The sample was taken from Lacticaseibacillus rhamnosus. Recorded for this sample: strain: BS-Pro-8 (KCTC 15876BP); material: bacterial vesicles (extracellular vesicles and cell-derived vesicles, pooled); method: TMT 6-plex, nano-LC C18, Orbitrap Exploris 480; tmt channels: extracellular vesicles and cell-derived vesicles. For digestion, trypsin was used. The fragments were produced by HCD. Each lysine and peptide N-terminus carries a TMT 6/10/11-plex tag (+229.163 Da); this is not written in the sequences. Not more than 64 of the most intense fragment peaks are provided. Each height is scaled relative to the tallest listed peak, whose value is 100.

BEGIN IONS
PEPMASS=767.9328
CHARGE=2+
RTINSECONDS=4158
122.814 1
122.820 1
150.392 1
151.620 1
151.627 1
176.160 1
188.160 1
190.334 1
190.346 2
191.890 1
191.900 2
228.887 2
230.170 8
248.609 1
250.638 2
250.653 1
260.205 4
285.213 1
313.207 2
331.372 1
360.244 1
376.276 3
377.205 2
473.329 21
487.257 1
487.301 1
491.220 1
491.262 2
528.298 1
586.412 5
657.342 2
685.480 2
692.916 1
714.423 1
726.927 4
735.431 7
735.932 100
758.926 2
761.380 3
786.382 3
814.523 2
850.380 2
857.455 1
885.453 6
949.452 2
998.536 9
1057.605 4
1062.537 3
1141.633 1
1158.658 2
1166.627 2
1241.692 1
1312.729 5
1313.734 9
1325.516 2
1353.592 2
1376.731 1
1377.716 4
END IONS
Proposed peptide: M(+15.99)TNEEVLPK
Estimated confidence: secure
Mods: oxidation on M1
Formula: C61[13C]8H117N13[15N]2O21S
Matched intensity: 69%
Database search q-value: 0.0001
Protein: Acyl carrier protein (acpP, A0A0E3CZK3)
Protein positions: 1-9
Precursor neutral mass: 1533.851 Da
Residues the ladder does not order: N3-E4
Assigned peaks: prec-CH4SO²⁺ = 735.932; y2 = 473.329; b7-CH4SO = 998.536; intact tag = 230.170; b6-CH4SO = 885.453; y3 = 586.412; y7 = 1057.605; b7 = 1062.537; b5-CH4SO = 786.382; y1 = 376.276; b4-CH4SO = 657.342; prec-H2O²⁺ = 758.926; y4 = 685.480; y8 = 1158.658; b6 = 949.452; y5 = 814.523; b5 = 850.380; b1 = 377.205; b3-CH4SO = 528.298; y8-NH3 = 1141.633